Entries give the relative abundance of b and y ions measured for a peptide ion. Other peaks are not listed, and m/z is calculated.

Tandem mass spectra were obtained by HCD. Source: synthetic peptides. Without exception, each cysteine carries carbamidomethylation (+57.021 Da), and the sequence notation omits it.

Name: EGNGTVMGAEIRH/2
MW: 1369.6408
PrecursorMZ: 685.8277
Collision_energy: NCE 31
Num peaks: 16
156.077 332 y1
187.071 47 b2
312.178 127 y2
358.136 52 b4
425.262 109 y3
456.740 56 y8²⁺
554.305 143 y4
592.796 39 y11²⁺
621.306 53 y12²⁺
625.342 138 y5
682.363 832 y6
813.404 999 y7
912.472 413 y8
1013.520 137 y9
1070.541 98 y10
1215.579 58 b12

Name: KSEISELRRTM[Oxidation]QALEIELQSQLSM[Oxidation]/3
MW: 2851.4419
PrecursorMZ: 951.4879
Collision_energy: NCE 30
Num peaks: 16
166.053 720 y1
253.085 999 y2
366.169 273 y3
581.260 77 y5
674.336 36 b6
738.385 36 b12²⁺
787.420 153 b7
830.446 89 b14²⁺
894.967 194 b15²⁺
1016.031 439 b17²⁺
1072.573 398 b18²⁺
1136.602 473 b19²⁺
1180.118 166 b20²⁺
1244.147 348 b21²⁺
1300.689 222 b22²⁺
1344.205 53 b23²⁺

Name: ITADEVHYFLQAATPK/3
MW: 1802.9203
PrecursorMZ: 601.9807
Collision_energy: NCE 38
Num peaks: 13
147.113 337 y1
215.139 340 b2
244.166 999 y2
345.213 186 y3
487.287 148 y5
588.314 155 y10²⁺
615.346 75 y6
728.430 59 y7
795.402 73 y14²⁺
845.925 75 y15²⁺
875.499 192 y8
1038.562 197 y9
1175.621 108 y10

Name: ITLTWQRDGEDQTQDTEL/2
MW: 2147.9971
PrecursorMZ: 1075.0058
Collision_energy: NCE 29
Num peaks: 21
215.139 703 b2
261.145 166 y2
429.271 205 b4
605.278 252 y5
706.325 135 y6
836.900 118 b14²⁺
894.413 184 b15²⁺
899.510 325 b7
944.937 257 b16²⁺
1014.537 411 b8
1071.558 215 b9
1200.601 686 b10
1315.628 999 b11
1406.603 238 y12
1443.686 809 b12
1534.662 305 y13
1544.734 503 b13
1672.792 409 b14
1720.741 180 y14
1787.819 169 b15
1821.789 123 y15

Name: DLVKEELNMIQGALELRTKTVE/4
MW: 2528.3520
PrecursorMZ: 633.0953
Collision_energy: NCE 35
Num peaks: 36
148.060 165 y1
229.118 289 b2
247.129 130 y2
328.187 87 b3
348.177 44 y3
414.229 10 b7²⁺
423.756 88 y7²⁺
448.921 12 y12³⁺
456.282 15 b4
471.251 110 b8²⁺
476.271 30 y4
486.616 19 y13³⁺
488.277 82 y8²⁺
536.771 75 b9²⁺
544.819 109 y9²⁺
580.338 100 y10²⁺
608.848 754 y11²⁺
672.878 999 y12²⁺
714.367 207 b6
729.420 329 y13²⁺
733.420 72 y6
734.731 37 y19³⁺
767.754 28 y20³⁺
794.940 76 y14²⁺
827.451 191 b7
846.504 128 y7
851.961 28 y15²⁺
908.503 11 y16²⁺
941.494 324 b8
975.547 134 y8
1037.546 22 y18²⁺
1072.534 172 b9
1088.631 105 y9
1159.668 39 y10
1185.618 15 b10
1216.690 118 y11

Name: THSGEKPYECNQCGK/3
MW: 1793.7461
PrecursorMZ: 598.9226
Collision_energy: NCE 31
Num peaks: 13
147.113 55 y1
204.134 56 y2
239.114 569 b2
326.146 61 b3
450.714 62 b8²⁺
492.223 67 y4
578.232 92 y9²⁺
642.279 142 y10²⁺
735.311 148 y12²⁺
778.827 999 y13²⁺
895.340 79 y7
1058.403 76 y8
1155.456 296 y9

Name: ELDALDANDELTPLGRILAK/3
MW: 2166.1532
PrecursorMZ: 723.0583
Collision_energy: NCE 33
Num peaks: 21
147.113 244 y1
218.150 162 y2
243.134 188 b2
331.234 48 y3
358.161 175 b3
429.198 91 b4
434.292 80 y8²⁺
484.816 31 y9²⁺
657.441 112 y6
663.393 42 y12²⁺
720.414 159 y13²⁺
755.933 287 y14²⁺
813.446 644 y15²⁺
867.577 999 y8
869.989 290 y16²⁺
905.507 144 y17²⁺
963.021 375 y18²⁺
968.625 430 y9
1081.709 176 y10
1210.752 112 y11
1325.779 34 y12

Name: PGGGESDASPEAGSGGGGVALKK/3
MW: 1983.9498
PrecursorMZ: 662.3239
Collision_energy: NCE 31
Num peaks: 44
147.113 168 y1
155.081 124 b2
212.103 74 b3
269.124 73 b4
275.208 209 y2
308.213 11 y6²⁺
336.724 44 y7²⁺
365.235 130 y8²⁺
388.292 110 y3
393.745 256 y9²⁺
398.167 306 b5
437.261 375 y10²⁺
459.329 154 y4
465.772 342 y11²⁺
485.199 122 b6
501.291 383 y12²⁺
558.397 30 y5
565.812 23 y13²⁺
600.226 340 b7
614.338 999 y14²⁺
615.419 33 y6
657.854 167 y15²⁺
671.263 301 b8
672.440 131 y7
693.373 79 y16²⁺
729.462 262 y8
750.886 29 y17²⁺
758.295 851 b9
786.483 564 y9
794.402 128 y18²⁺
858.924 27 y19²⁺
873.515 284 y10
887.434 18 y20²⁺
915.945 117 y21²⁺
930.537 629 y11
944.456 170 y22²⁺
984.391 363 b11
1001.574 288 y12
1055.428 72 b12
1130.616 69 y13
1199.481 15 b14
1227.669 139 y14
1314.701 22 y15
1427.567 12 b18

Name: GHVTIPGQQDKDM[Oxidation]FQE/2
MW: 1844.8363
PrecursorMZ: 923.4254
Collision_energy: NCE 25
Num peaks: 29
195.088 293 b2
276.119 27 y2
294.156 353 b3
395.204 339 b4
423.187 28 y3
508.288 539 b5
605.341 13 b6
669.785 43 y11²⁺
712.335 25 b13²⁺
726.327 15 y12²⁺
785.870 49 b14²⁺
790.421 25 b8
813.345 47 y6
849.899 161 b15²⁺
894.915 21 y15²⁺
918.479 22 b9
928.372 37 y7
1033.506 23 b10
1056.430 36 y8
1161.601 20 b11
1184.489 13 y9
1241.510 44 y10
1276.628 17 b12
1338.563 999 y11
1423.663 20 b13
1451.647 61 y12
1552.695 89 y13
1570.732 15 b14
1651.763 29 y14

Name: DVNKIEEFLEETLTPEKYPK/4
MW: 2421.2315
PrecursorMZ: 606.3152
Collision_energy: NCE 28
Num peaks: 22
215.103 174 b2
244.166 115 y2
381.213 163 y6²⁺
431.737 84 y7²⁺
483.261 60 y12³⁺
532.284 150 y13³⁺
538.803 194 y9²⁺
570.325 96 b5
603.324 390 y10²⁺
667.846 999 y11²⁺
698.705 56 y17³⁺
699.367 151 b6
724.388 572 y12²⁺
736.719 739 y18³⁺
761.419 392 y6
797.922 198 y13²⁺
828.410 485 b7
862.443 202 y14²⁺
862.467 202 y7
926.964 106 y15²⁺
975.478 329 b8
983.506 162 y16²⁺

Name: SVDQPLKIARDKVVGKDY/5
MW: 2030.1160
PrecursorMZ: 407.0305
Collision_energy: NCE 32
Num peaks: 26
182.081 508 y1
187.108 370 b2
291.150 52 y5²⁺
297.108 240 y2
302.135 17 b3
340.684 20 y6²⁺
384.212 16 y10³⁺
404.732 20 y7²⁺
421.907 22 y11³⁺
425.203 134 y3
464.605 103 y12³⁺
476.777 18 b9²⁺
482.225 528 y4
517.307 259 b14³⁺
534.651 999 y14³⁺
536.314 20 b15³⁺
575.814 171 y10²⁺
581.293 294 y5
615.679 58 y16³⁺
632.356 386 y11²⁺
680.361 49 y6
696.404 466 y12²⁺
752.946 216 y13²⁺
775.457 37 b14²⁺
801.472 168 y14²⁺
808.456 36 y7

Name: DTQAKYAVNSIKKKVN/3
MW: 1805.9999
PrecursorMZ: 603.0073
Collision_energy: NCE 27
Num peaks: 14
133.061 999 y1
217.082 188 b2
345.140 168 b3
408.769 135 y7²⁺
465.790 149 y8²⁺
488.319 122 y4
550.843 155 y10²⁺
596.304 249 b11²⁺
616.414 290 y5
632.375 376 y11²⁺
696.422 297 y12²⁺
731.941 575 y13²⁺
788.446 277 b14²⁺
795.970 288 y14²⁺

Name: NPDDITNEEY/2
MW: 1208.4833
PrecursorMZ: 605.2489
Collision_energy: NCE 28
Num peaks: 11
182.081 999 y1
212.103 25 b2
311.124 49 y2
327.130 33 b3
442.157 179 b4
555.241 200 b5
656.289 164 b6
770.332 170 b7
883.368 41 y7
899.374 320 b8
1028.417 159 b9